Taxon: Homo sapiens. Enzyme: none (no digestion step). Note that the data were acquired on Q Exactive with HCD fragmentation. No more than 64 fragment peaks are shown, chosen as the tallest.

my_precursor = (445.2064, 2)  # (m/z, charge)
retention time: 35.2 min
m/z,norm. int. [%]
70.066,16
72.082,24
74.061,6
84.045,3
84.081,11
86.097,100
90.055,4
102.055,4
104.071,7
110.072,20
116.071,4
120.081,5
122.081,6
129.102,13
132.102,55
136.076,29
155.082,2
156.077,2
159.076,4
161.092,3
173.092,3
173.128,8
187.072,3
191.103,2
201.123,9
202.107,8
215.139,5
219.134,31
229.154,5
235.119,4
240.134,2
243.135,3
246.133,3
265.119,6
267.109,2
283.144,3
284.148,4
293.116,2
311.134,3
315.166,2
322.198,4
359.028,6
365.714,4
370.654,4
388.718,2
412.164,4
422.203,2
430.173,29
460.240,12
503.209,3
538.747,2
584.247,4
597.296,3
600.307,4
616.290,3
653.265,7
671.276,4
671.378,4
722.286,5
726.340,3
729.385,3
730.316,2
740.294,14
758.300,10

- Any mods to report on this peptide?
  Nope.

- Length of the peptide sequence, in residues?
  Its length is 8 residues.

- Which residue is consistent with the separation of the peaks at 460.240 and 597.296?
  Observed 137.056, residue mass 137.059, matched to histidine (H).

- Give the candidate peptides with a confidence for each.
  YEHPGSSL
Estimated confidence: 0.99

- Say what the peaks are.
  y1 132.102
y2 219.134
y5 460.240
y6 597.296
y7 726.340
b2 293.116
b3 430.173
b5 584.247
b6 671.276
y2-H2O 201.123
b3-H2O 412.164
b6-H2O 653.265
b7-H2O 740.294
b7-H2O++ 370.654
a2 265.119
internal-PG 155.082
internal-HP 235.119
internal-EH 267.109
imm. P 70.066
imm. E-H2O 84.045
imm. L/I 86.097
imm. E 102.055
imm. H 110.072
imm. Y 136.076